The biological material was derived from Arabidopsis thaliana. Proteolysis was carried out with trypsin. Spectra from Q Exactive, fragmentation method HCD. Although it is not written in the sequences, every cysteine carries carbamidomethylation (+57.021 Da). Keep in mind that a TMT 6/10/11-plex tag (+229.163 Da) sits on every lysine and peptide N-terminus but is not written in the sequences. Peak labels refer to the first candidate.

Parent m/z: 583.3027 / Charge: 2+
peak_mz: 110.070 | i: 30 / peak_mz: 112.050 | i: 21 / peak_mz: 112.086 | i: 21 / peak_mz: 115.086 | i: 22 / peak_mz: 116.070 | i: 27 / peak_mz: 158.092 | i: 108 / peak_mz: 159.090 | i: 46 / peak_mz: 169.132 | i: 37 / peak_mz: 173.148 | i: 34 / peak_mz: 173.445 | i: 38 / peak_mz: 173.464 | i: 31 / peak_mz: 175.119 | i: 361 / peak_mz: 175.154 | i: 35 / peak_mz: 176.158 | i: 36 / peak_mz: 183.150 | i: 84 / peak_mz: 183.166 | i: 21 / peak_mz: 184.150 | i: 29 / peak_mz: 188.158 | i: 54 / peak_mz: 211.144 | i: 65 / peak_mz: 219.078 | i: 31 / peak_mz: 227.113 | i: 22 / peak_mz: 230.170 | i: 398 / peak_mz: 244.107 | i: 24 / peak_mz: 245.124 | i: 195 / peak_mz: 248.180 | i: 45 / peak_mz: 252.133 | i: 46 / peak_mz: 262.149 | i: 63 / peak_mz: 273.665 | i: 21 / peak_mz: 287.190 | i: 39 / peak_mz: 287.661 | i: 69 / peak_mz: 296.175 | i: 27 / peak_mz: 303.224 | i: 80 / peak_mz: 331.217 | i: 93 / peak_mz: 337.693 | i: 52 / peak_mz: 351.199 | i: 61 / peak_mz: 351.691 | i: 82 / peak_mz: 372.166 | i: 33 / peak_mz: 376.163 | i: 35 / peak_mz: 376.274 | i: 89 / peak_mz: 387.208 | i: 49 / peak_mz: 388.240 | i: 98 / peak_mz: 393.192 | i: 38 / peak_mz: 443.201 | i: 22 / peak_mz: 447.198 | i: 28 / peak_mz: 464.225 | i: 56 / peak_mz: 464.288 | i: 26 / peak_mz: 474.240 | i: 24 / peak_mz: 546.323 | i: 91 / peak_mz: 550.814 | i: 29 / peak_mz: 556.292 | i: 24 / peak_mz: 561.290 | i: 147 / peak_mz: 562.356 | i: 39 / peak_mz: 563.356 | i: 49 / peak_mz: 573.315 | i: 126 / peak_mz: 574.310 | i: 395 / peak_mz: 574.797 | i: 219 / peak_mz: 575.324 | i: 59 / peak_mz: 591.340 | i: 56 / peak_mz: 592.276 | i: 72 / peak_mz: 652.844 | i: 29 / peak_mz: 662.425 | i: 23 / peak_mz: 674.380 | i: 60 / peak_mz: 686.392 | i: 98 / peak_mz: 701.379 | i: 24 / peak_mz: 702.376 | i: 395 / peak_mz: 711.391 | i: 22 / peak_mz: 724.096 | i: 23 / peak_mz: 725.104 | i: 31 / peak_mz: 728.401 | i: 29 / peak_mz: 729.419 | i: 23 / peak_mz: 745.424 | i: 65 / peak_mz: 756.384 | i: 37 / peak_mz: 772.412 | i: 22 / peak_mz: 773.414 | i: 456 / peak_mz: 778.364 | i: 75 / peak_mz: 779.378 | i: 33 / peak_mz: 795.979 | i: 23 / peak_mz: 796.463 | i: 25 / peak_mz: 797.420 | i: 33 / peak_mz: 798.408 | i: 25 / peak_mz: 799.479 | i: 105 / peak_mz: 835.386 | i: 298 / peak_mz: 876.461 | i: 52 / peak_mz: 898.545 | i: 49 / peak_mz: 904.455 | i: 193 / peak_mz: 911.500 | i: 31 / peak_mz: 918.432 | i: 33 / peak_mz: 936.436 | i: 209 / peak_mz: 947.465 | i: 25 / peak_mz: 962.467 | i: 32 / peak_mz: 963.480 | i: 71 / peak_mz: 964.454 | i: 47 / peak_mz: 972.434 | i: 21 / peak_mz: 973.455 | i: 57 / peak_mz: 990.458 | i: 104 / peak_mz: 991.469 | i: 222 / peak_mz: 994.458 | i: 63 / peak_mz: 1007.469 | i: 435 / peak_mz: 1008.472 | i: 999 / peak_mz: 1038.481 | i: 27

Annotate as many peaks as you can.
175.119: y1 +R, 262.149: y2 +S, 393.192: y3 +M, 464.225: y4 +A, 592.276: y5 +Q, 778.364: y6 +W, 835.386: y7 +G, 331.217: b1 +T, 388.240: b2 +G, 574.310: b3 +W, 702.376: b4 +Q, 773.414: b5 +A, 904.455: b6 +M, 158.092: y1-17, 245.124: y2-17, 376.163: y3-17, 447.198: y4-17, 756.384: b5-17, 303.224: a1, 546.323: a3, 674.380: a4, 876.461: a6, 574.797: p-17^2+, 219.078: MS internal, 244.107: GW internal, 372.166: GWQ internal, 443.201: GWQA internal, 112.086: imm. R-17, 159.090: imm. W, 230.170: whole tag

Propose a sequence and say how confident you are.
TGWQAMSR
Reliability: 0.99